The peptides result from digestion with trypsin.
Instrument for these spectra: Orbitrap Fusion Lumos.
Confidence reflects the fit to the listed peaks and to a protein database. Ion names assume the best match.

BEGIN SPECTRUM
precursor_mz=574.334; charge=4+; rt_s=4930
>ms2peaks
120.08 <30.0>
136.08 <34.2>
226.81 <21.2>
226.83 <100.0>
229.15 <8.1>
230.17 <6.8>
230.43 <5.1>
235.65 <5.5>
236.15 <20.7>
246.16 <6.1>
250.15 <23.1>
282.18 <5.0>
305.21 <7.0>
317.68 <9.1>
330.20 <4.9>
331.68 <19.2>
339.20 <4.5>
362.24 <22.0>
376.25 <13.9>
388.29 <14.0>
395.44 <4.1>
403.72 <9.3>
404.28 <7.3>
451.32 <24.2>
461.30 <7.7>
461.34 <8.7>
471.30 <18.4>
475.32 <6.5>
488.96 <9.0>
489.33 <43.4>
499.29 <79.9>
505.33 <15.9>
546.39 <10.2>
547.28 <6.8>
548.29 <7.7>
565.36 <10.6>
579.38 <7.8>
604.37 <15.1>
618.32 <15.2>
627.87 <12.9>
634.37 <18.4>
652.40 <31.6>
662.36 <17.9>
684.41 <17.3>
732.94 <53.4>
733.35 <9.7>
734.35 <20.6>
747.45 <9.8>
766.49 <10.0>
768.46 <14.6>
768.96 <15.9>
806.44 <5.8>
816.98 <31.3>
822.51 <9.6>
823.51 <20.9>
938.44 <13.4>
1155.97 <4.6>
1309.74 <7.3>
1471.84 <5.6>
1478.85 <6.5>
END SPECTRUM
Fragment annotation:
136.08	imm(Y)
250.15	b2^2
282.18	internal APL
305.21	whole tag
331.68	b3^2
339.20	internal PLQ
362.24	b1
451.32	y1
471.30	a2
499.29	b2
579.38	y2
627.87	y8^2
634.37	a3
662.36	b3
684.41	y9^2
732.94	y10^2
768.46	y11^2
768.96	y11^2 13C
816.98	y12^2
Candidate sequences:
1. [TMTpro]-GHYPAPLQALEVIQK[TMTpro] and a sodium ion in place of a proton (+21.982 Da), position not fixed by the fragments | fairly confident, 90%
From protein: enoyl-CoA hydratase (Bd1836, Q6MM12); Position in protein: 248-262; Protein's organism: Bdellovibrio bacteriovorus